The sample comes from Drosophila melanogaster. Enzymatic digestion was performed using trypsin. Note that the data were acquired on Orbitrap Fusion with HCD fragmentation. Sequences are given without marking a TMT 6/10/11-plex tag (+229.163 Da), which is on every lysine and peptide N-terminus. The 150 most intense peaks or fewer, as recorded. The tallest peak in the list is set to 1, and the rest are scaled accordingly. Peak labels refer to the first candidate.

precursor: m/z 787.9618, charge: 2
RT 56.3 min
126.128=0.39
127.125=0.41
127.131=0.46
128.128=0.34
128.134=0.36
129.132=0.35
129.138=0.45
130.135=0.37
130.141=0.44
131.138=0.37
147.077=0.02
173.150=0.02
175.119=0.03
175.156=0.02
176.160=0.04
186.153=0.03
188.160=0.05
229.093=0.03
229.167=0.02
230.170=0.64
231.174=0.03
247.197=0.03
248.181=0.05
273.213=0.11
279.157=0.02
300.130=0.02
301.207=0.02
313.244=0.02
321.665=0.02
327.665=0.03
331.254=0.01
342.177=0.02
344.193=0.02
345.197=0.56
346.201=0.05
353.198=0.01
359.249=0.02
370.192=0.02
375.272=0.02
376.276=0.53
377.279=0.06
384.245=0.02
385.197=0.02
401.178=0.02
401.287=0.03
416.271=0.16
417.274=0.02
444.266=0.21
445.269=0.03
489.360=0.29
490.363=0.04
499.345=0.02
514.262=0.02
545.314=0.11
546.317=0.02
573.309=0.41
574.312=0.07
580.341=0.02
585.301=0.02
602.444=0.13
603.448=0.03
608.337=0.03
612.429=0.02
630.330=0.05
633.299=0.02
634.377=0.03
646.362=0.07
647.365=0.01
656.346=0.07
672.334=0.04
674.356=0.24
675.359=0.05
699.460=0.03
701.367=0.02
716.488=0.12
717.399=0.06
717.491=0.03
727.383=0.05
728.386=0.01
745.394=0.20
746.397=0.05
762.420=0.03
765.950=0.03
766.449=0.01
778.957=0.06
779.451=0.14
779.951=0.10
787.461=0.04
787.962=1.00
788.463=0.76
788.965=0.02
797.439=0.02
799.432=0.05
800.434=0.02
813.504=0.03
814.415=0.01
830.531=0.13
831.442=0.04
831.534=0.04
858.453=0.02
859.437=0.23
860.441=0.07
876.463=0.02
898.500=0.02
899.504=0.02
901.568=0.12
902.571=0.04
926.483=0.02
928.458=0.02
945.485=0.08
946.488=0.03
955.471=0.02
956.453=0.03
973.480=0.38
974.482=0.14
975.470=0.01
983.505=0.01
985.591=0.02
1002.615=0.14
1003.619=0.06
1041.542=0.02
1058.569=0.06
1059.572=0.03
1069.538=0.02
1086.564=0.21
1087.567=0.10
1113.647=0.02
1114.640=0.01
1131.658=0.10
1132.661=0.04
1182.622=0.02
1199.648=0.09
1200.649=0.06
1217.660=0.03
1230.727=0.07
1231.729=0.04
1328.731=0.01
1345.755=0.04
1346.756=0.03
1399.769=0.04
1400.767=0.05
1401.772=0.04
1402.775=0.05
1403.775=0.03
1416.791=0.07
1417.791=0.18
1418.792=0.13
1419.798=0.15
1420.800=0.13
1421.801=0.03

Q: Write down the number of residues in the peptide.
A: Residues: 10.

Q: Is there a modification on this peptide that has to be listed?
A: No.

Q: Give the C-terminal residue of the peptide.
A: Lysine [K].

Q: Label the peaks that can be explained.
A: y(1) = 376.28; y(2) = 489.36; y(3) = 602.44; y(4) = 716.49; y(5) = 830.53; y(6) = 901.57; y(7) = 1002.62; y(8) = 1131.66; y(9) = 1230.73; b(1) = 345.20; b(2) = 444.27; b(3) = 573.31; b(4) = 674.36; b(5) = 745.39; b(6) = 859.44; b(7) = 973.48; b(8) = 1086.56; b(9) = 1199.65; y(1)-NH3 = 359.25; y(4)-NH3 = 699.46; y(5)-NH3 = 813.50; y(7)-NH3 = 985.59; y(8)-H2O = 1113.65; b(4)-H2O = 656.35; b(5)-H2O = 727.38; b(7)-H2O = 955.47; b(7)-NH3 = 956.45; b(8)-NH3 = 1069.54; b(9)-NH3 = 1182.62; a(2) = 416.27; a(3) = 545.31; a(4) = 646.36; a(5) = 717.40; a(6) = 831.44; a(7) = 945.49; a(8) = 1058.57; prec-H2O++ = 778.96; prec-NH3++ = 779.45; prec++ = 787.96; internal NN = 229.09; internal ANN = 300.13; internal NNL = 342.18; internal TANN = 401.18; whole tag = 230.17; reporter = 126.13; reporter = 127.13; reporter = 127.13; reporter = 128.13; reporter = 128.13; reporter = 129.13; reporter = 129.14; reporter = 130.14; reporter = 130.14; reporter = 131.14; whole tag 13C = 231.17; b(1) 13C = 346.20; y(1) 13C = 377.28; a(2) 13C = 417.27; b(2) 13C = 445.27; y(2) 13C = 490.36; a(3) 13C = 546.32; b(3) 13C = 574.31; y(3) 13C = 603.45; a(4) 13C = 647.37; b(4) 13C = 675.36; y(4) 13C = 717.49; b(5)-H2O 13C = 728.39; b(5) 13C = 746.40; prec-NH3++ 13C = 779.95; prec++ 13C = 788.46; prec++ 13C2 = 788.97; y(5) 13C = 831.53; b(6) 13C = 860.44; y(6) 13C = 902.57; a(7) 13C = 946.49; b(7) 13C = 974.48; y(7) 13C = 1003.62; a(8) 13C = 1059.57; b(8) 13C = 1087.57; y(8) 13C = 1132.66; b(9) 13C = 1200.65; y(9) 13C = 1231.73

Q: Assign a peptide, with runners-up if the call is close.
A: DVETANNLLK (99%)
Probably mixed in: AM(ox)HSPPPVGNTQVGPEDLIR (3+), giving y(1) = 175.12; y(3) = 401.29; b(3) = 585.30; b(4) = 672.33; y(7) = 799.43; y(8) = 898.50